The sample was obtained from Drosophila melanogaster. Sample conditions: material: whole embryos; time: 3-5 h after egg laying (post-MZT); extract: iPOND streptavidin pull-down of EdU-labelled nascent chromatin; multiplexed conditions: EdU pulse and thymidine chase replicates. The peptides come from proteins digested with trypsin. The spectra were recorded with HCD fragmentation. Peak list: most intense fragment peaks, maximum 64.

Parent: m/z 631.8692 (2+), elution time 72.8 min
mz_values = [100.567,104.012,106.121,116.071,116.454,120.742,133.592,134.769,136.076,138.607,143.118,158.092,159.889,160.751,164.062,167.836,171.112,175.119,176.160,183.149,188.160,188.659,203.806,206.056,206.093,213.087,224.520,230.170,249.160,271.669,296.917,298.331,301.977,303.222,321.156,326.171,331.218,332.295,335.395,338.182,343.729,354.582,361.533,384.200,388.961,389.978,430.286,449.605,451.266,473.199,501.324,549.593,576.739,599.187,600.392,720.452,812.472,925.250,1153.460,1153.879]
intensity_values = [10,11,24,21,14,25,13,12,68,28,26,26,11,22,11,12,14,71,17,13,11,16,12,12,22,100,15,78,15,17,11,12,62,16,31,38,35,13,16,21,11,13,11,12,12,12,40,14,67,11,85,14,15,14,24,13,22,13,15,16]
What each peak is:
| m/z | ion |
|---|---|
| 175.12 | y1 |
| 338.18 | y2 |
| 451.27 | y3 |
| 331.22 | b1 |
| 430.29 | b2 |
| 501.32 | b3 |
| 600.39 | b4 |
| 812.47 | b6 |
| 158.09 | y1-NH3 |
| 321.16 | y2-NH3 |
| 303.22 | a1 |
| 326.17 | PDI internal |
| 136.08 | imm Y |
| 230.17 | whole tag |
Candidate peptides:
1. (tmt)-TVAVPDIYR | 99%
Mass error: +0.4 ppm | Matched intensity: 43% | Bond coverage: 7 of 8 | Neutral mass: 1261.724 Da | Residues whose order the peaks leave open: P5-D6